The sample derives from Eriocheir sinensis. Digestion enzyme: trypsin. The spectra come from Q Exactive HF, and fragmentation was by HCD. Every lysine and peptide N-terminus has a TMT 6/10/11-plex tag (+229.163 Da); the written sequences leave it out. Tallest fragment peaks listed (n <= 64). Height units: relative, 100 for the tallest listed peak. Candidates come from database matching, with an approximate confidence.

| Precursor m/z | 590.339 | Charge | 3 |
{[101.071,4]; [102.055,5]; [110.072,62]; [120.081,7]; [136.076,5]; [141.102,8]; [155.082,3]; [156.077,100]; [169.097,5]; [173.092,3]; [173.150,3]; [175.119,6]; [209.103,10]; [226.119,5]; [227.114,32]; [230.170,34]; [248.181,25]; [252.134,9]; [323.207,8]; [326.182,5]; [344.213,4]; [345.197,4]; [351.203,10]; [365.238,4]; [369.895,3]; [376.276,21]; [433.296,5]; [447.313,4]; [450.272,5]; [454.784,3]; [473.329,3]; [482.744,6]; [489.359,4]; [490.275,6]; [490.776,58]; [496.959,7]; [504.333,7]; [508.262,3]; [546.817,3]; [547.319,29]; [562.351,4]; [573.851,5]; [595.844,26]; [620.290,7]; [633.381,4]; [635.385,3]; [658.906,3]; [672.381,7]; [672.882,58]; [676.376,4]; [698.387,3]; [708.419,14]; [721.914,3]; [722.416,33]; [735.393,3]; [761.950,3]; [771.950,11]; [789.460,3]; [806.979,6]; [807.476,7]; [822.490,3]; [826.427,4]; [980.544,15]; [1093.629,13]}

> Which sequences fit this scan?
  DKYDLPPGVVAH - firm

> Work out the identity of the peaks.
ion	m/z
immonium H	110.07
immonium Y	136.08
int. PG	155.08
y1	156.08
y2-H2O	209.10
y2	227.11
cleaved tag	230.17
int. PPG	252.13
y3	326.18
b1	345.20
int. PPGV	351.20
int. PPGVV	450.27
b4^2+	490.78
b5^2+	547.32
b6^2+	595.84
b8^2+	672.88
y7	676.38
b9^2+	722.42
b10^2+	771.95
y8	789.46
b11^2+	807.48
b4	980.54
b5	1093.63

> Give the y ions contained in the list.
y1, y2, y3, y7 and y8.

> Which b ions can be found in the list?
b1, b4, b5, b6, b8, b9, b10 and b11.

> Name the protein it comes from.
Cryptocyanin (A0A0A6ZD98), residues 384 to 395.

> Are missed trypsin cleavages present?
missed=1; after K2.